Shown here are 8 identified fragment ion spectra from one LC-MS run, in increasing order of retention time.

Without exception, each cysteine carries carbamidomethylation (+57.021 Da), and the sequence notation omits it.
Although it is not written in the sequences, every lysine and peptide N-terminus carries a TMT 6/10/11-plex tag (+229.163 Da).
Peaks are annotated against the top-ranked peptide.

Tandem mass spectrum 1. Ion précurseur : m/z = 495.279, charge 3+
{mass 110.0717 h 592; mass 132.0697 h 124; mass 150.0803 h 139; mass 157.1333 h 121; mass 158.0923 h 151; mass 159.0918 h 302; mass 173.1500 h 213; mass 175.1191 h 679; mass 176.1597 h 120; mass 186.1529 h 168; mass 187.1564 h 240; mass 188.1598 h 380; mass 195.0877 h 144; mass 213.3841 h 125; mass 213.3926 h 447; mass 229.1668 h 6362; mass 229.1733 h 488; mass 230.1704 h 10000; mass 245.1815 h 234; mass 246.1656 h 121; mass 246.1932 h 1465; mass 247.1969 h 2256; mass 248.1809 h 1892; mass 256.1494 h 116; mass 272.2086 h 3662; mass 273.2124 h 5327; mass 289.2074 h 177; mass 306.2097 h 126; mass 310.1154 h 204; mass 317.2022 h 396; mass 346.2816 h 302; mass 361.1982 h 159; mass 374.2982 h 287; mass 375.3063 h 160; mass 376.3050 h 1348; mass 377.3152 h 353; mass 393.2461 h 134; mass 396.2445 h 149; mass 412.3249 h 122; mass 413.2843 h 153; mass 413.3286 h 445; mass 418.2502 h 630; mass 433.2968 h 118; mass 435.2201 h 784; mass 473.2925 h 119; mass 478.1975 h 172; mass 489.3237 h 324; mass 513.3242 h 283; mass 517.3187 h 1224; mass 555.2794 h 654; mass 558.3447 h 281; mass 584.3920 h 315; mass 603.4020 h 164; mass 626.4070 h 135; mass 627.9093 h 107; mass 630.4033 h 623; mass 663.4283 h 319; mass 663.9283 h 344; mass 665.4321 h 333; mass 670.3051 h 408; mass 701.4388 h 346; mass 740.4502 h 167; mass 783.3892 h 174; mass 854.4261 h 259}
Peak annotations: imm. H at 110.0717; y1-NH3 at 158.0923; imm. W at 159.0918; y1 at 175.1191; intact tag at 230.1704; a1 at 289.2074; b1 at 317.2022; y2 at 361.1982; b2 at 418.2502; a3 at 489.3237; b3 at 517.3187; y4 at 555.2794; b4 at 630.4033; y5 at 670.3051; b5 at 701.4388; y6 at 783.3892; y7 at 854.4261
Sequence: STVIAIDGHWR
Certainty: 0.90
Other possibilities: none close

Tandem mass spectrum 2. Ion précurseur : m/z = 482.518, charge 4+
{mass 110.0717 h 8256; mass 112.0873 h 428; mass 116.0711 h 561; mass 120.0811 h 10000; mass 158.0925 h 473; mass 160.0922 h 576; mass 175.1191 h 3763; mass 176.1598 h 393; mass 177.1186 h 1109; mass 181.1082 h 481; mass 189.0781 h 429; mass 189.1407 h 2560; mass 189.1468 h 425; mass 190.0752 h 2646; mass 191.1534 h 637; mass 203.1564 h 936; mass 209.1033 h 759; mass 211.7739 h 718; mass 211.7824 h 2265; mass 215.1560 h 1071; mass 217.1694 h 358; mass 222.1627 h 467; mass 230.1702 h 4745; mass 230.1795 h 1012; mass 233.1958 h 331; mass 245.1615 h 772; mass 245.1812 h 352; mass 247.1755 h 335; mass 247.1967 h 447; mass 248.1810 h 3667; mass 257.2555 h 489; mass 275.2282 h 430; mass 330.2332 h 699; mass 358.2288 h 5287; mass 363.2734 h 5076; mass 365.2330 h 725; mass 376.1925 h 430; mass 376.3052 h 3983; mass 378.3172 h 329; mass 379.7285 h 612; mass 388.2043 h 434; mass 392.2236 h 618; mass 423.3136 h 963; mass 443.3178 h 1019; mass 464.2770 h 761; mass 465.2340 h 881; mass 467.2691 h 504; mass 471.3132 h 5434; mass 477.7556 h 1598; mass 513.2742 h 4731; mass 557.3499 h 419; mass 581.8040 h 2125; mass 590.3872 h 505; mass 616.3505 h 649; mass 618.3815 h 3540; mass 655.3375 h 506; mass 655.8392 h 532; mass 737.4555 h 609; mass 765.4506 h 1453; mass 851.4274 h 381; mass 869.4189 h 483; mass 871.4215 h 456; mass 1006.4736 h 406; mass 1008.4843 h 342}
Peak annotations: imm. H at 110.0717; imm. R-NH3 at 112.0873; imm. F at 120.0811; y1-NH3 at 158.0925; y1 at 175.1191; int(HA-CO) at 181.1082; int(HA) at 209.1033; intact tag at 230.1702; a1 at 330.2332; b1 at 358.2288; y7^3 at 388.2043; a2 at 443.3178; b2 at 471.3132; y5^2 at 477.7556; y6^2 at 513.2742; y7^2 at 581.8040; a3 at 590.3872; b3 at 618.3815; y8^2 at 655.3375; y8^2 13C at 655.8392; a4 at 737.4555; b4 at 765.4506
Sequence: QIFFHAFKCDR
Certainty: 0.99
Other possibilities: none close

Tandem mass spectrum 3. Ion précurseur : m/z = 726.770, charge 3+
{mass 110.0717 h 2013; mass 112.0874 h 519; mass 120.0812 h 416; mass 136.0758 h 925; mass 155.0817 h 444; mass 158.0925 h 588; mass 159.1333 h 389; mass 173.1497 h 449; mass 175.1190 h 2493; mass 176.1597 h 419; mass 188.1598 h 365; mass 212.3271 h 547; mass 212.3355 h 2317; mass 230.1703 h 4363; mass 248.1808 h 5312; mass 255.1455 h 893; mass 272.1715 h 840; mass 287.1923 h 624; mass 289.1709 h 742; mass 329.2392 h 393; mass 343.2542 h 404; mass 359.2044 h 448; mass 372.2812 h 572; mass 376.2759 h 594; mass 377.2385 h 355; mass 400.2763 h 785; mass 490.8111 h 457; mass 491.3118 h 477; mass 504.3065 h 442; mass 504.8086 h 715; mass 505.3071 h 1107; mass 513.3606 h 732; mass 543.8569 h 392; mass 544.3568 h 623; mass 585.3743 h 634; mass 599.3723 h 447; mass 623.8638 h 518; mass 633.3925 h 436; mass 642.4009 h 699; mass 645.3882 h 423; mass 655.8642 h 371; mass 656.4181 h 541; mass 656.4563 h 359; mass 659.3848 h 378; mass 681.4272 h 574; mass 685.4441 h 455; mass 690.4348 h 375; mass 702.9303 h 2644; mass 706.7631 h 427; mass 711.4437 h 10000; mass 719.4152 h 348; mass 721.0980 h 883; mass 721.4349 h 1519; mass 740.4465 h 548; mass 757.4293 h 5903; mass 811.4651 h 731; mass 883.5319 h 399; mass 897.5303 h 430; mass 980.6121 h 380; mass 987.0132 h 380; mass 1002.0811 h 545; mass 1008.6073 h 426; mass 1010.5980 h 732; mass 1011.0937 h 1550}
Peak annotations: imm. R-NH3 at 112.0874; y1-NH3 at 158.0925; y1 at 175.1190; intact tag at 230.1703; y2-NH3 at 255.1455; y2 at 272.1715; b1 at 287.1923; a2 at 372.2812; b2 at 400.2763; b3 at 513.3606; y5 at 585.3743; b4 at 642.4009; y10-NH3^2 at 702.9303; y10^2 at 711.4437; parent-NH3^3 at 721.0980; parent-NH3^3 13C at 721.4349; b5 at 757.4293; y7 at 811.4651; b12^2 at 897.5303
Sequence: GILEDPKRPESLIPR
Certainty: 0.99
Other possibilities: none close

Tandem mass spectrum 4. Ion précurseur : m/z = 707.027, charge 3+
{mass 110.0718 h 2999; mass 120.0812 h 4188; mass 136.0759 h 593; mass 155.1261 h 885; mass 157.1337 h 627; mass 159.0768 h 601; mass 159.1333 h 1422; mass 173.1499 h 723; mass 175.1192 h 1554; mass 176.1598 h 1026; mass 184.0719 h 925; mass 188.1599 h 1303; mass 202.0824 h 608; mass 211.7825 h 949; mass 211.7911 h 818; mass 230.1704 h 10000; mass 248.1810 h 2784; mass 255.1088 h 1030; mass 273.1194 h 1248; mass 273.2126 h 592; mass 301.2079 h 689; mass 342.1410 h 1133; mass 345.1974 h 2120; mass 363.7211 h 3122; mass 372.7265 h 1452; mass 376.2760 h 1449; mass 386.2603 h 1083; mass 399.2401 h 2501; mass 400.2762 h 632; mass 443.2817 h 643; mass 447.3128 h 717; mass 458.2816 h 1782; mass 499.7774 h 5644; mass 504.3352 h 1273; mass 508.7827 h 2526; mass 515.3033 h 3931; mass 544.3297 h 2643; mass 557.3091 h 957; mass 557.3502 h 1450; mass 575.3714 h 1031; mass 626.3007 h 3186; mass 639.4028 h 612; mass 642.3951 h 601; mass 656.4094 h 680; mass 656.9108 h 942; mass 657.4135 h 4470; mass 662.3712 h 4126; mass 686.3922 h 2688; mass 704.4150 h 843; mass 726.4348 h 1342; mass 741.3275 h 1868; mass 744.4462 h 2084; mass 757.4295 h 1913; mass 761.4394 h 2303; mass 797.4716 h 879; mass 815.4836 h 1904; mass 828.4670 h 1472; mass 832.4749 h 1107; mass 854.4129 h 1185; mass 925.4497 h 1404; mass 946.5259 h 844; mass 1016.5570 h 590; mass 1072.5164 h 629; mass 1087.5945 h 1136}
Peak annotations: imm. H at 110.0718; imm. F at 120.0812; y1 at 175.1192; intact tag at 230.1704; a1 at 273.2126; b1 at 301.2079; b2 at 400.2762; b3 at 515.3033; y5 at 626.3007; b4 at 662.3712; y6 at 741.3275; b5 at 761.4394; b6 at 832.4749; y7 at 854.4129; y8 at 925.4497; b8 at 946.5259; y9 at 1072.5164
Sequence: AVDFVAGGTFAIDGHQER
Certainty: 0.99
Other possibilities: none close

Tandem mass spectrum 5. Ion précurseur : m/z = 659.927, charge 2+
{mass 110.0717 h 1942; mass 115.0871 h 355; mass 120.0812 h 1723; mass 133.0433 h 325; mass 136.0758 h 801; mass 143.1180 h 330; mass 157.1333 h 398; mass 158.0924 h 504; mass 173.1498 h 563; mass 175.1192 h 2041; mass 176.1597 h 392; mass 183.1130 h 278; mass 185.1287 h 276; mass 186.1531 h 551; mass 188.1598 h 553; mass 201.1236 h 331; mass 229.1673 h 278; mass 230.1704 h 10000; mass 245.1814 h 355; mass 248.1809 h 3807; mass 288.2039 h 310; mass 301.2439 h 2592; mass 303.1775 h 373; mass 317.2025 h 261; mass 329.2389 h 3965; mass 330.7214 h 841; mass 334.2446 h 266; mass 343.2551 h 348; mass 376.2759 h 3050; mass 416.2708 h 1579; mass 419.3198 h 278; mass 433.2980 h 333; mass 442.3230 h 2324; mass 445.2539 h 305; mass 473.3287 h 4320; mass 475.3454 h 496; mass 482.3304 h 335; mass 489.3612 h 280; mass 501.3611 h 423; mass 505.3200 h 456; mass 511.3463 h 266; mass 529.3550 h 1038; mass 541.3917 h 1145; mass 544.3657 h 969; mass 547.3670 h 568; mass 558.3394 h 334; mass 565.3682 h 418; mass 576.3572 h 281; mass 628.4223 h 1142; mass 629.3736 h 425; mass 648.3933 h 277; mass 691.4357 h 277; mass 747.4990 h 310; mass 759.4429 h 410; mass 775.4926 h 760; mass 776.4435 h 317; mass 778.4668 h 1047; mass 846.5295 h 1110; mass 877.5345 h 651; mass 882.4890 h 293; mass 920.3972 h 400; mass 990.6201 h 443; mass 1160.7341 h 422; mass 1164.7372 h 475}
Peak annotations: imm. F at 120.0812; intact tag at 230.1704; a1 at 301.2439; b1 at 329.2389; y1 at 376.2759; b2 at 442.3230; y2 at 473.3287; b3 at 541.3917; y3 at 544.3657; b4 at 628.4223; y4 at 691.4357; a5 at 747.4990; b5 at 775.4926; y5 at 778.4668; b6 at 846.5295; y6 at 877.5345; y7 at 990.6201
Sequence: VLVSFAPK
Certainty: 0.99
Other possibilities: none close

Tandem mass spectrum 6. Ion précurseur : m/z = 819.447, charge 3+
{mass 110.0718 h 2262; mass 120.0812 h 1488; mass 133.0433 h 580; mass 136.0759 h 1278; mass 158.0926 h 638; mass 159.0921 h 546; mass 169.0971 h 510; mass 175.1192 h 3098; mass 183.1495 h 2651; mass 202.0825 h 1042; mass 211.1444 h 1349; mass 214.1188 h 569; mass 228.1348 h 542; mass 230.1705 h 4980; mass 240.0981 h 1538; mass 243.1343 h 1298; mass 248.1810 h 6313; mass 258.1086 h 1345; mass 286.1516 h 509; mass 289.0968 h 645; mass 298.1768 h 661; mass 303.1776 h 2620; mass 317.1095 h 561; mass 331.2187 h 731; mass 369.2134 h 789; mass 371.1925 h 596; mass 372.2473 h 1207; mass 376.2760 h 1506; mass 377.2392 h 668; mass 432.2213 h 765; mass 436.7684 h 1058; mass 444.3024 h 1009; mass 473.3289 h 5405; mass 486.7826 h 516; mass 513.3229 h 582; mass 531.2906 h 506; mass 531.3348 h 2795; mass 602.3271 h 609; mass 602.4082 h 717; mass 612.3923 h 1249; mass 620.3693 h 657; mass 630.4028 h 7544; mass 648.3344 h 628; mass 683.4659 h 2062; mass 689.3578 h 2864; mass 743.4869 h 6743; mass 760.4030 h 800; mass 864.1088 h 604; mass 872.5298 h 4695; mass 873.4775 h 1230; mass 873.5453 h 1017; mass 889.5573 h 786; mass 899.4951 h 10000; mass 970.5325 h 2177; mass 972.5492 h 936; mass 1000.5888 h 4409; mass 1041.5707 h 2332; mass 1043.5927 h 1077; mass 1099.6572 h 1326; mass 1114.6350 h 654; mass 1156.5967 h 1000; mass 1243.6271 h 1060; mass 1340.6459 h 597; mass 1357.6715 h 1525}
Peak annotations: y1-NH3 at 158.0926; int(AP) at 169.0971; y1 at 175.1192; int(PI-CO) at 183.1495; int(NS) at 202.0825; int(PI) at 211.1444; int(VN) at 214.1188; int(QV) at 228.1348; intact tag at 230.1705; int(EQ-H2O) at 240.0981; int(LE) at 243.1343; int(EQ) at 258.1086; y2-NH3 at 286.1516; int(PIS) at 298.1768; y2 at 303.1776; int(NSD) at 317.1095; b1 at 331.2187; int(APIS) at 369.2134; int(LEQ) at 371.1925; y3 at 432.2213; b2 at 444.3024; b3-H2O at 513.3229; y4 at 531.2906; b3 at 531.3348; y5 at 602.3271; a4 at 602.4082; b4-H2O at 612.3923; b4 at 630.4028; y6 at 689.3578; b5 at 743.4869; b6 at 872.5298; y8 at 899.4951; y9 at 970.5325; b7 at 1000.5888; y10 at 1041.5707; b8 at 1099.6572; y11 at 1156.5967; y12 at 1243.6271; y13-NH3 at 1340.6459; y13 at 1357.6715
Sequence: TLSVLEQVNSDAAPISAVEQR
Certainty: 0.99
Other possibilities: none close

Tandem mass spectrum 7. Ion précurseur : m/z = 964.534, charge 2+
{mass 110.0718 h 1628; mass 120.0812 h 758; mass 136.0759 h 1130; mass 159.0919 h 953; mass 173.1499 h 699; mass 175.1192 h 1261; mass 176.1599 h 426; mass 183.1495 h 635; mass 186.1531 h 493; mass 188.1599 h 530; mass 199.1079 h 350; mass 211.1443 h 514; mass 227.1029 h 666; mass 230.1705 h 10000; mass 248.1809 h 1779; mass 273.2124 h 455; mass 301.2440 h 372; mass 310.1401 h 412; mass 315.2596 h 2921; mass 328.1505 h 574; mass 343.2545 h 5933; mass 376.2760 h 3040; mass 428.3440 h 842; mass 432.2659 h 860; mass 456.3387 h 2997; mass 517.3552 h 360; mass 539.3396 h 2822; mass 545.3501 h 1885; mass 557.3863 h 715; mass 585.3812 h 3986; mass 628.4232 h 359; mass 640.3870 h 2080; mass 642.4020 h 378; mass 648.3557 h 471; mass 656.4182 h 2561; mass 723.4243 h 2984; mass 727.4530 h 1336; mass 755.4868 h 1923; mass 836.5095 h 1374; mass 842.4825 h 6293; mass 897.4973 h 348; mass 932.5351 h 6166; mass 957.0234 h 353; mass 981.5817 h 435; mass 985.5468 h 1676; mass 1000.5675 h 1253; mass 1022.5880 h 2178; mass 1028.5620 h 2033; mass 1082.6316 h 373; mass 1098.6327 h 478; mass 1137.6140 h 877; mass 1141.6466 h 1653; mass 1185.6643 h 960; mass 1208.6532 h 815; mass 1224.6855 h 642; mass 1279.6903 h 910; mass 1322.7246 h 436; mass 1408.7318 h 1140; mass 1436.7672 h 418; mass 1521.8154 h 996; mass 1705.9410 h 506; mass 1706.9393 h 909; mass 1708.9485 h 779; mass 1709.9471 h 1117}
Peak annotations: imm. Y at 136.0759; imm. W at 159.0919; intact tag at 230.1705; a1 at 315.2596; b1 at 343.2545; y1 at 376.2760; a2 at 428.3440; b2 at 456.3387; y2 at 539.3396; a3 at 557.3863; b3 at 585.3812; a4 at 628.4232; y3 at 640.3870; b4 at 656.4182; y4-CH4SO at 723.4243; b5 at 727.4530; y5-CH4SO at 836.5095; b6 at 842.4825; parent-CH4SO^2 at 932.5351; a7 at 1000.5675; y6-CH4SO at 1022.5880; b7 at 1028.5620; y7-CH4SO at 1137.6140; b8 at 1141.6466; y8-CH4SO at 1208.6532; b9-CH4SO at 1224.6855; y9-CH4SO at 1279.6903; y10-CH4SO at 1408.7318; y11-CH4SO at 1521.8154
Sequence: LIEAADWLM(ox)TYK
Certainty: 0.99
Other possibilities: none close

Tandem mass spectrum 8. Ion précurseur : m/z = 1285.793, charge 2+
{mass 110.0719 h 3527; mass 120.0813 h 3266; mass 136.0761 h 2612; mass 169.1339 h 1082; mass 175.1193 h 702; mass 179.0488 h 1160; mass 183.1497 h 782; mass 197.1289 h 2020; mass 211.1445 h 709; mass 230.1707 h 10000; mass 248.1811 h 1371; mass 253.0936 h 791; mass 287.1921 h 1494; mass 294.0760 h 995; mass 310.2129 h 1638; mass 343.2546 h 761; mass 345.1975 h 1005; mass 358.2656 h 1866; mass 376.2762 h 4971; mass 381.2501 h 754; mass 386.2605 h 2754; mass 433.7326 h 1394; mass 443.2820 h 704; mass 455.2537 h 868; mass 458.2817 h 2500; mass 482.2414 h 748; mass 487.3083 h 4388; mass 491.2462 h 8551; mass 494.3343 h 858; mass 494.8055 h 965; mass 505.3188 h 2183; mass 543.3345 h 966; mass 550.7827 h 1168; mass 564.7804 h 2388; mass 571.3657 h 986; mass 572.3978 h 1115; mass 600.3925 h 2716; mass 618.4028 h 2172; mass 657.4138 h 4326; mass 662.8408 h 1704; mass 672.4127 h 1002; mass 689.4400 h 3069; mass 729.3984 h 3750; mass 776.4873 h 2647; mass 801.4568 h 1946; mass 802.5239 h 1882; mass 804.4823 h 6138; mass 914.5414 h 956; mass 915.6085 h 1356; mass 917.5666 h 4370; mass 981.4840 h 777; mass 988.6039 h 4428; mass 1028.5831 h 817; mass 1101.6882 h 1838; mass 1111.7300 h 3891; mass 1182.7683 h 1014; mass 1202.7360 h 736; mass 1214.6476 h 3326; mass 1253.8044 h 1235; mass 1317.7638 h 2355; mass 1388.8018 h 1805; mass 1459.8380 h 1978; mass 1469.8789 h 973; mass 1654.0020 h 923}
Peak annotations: imm. F at 120.0813; int(PV-CO) at 169.1339; int(PV) at 197.1289; intact tag at 230.1707; b1 at 287.1921; int(PVI) at 310.2129; a2 at 358.2656; y1 at 376.2762; int(APVI) at 381.2501; b2 at 386.2605; b3 at 487.3083; int(PVIIA) at 494.3343; y2 at 505.3188; a4 at 572.3978; b4 at 600.3925; y3 at 618.4028; b5 at 657.4138; y4-NH3 at 672.4127; y4 at 689.4400; a6 at 776.4873; y5 at 802.5239; b6 at 804.4823; y6 at 915.6085; b7 at 917.5666; b8 at 988.6039; b9 at 1101.6882; y8 at 1111.7300; y9 at 1182.7683; b10 at 1202.7360; y10 at 1253.8044; b11 at 1317.7638; b12 at 1388.8018; b13 at 1459.8380; y12 at 1469.8789; y14 at 1654.0020
Sequence: GVTLGFIALTDAAPVIIALEK
Certainty: 0.90
Other possibilities: none close

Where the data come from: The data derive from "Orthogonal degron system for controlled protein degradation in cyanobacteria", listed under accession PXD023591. The material is from Synechococcus elongatus PCC 7942 = FACHB-805. The study installs and optimizes an orthogonal degron system for inducible, controlled protein degradation in the cyanobacterium Synechococcus elongatus PCC 7942. Proteome-wide effects were assessed by TMT-labelled quantitative proteomics comparing uninduced cultures with cultures induced for 2 h and 4 h, three replicates each, all multiplexed in one run. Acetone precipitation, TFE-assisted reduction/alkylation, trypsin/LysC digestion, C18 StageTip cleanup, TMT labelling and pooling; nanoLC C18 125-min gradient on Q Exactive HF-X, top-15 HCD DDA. The sample: strain: PCC 7942; method: TMT labelling, nanoLC-MS/MS Q Exactive HF-X, HCD DDA; mixed conditions: uninduced, 2 h induced, 4 h induced degron system (3 replicates each). The peptides result from digestion with trypsin.